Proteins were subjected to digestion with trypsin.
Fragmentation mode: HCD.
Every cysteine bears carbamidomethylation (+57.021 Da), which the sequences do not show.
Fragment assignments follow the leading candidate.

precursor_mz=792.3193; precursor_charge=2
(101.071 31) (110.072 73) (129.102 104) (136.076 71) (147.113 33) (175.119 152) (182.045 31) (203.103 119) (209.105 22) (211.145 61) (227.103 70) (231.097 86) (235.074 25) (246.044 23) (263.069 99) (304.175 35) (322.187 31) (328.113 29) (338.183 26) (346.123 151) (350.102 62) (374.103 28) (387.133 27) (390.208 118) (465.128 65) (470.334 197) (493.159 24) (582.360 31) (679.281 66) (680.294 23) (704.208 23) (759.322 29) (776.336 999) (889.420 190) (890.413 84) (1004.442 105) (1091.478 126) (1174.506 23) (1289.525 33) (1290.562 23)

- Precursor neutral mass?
  1582.624 Da, obtained as 2 × (m/z − 1.00728).

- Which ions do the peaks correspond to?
  101.071 Q immonium, 175.119 y1, 203.103 a2, 211.145 int LP, 231.097 b2, 235.074 int M(ox)S, 263.069 int DM(ox), 328.113 b3-H2O, 346.123 b3, 350.102 int DM(ox)S, 387.133 int PCE, 390.208 y3, 465.128 int DM(ox)SD, 493.159 b4, 679.281 y5, 776.336 y6, 889.420 y7, 1004.442 y8, 1091.478 y9, 1174.506 y10-CH4SO

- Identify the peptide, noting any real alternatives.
  TEDM(ox)SDLPCESQR
Confidence in the match: 0.99
Close rivals: none close

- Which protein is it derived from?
  POC1 centriolar protein homolog B (POC1B, Q8TC44), residues 410 to 422.

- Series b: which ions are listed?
  b2, b3 and b4.